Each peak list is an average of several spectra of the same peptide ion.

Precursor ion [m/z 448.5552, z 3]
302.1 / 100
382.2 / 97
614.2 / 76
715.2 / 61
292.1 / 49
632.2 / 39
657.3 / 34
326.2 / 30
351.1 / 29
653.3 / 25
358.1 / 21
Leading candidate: KESAESTMVAYK - 0.60
Matched peaks:
b6	632.2
y2-18	292.1
b7-18(2+)	358.1

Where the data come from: Sample: Zea mays. Fragment ions were generated by HCD. Fragment masses are of low resolution, good to about 0.5 m/z.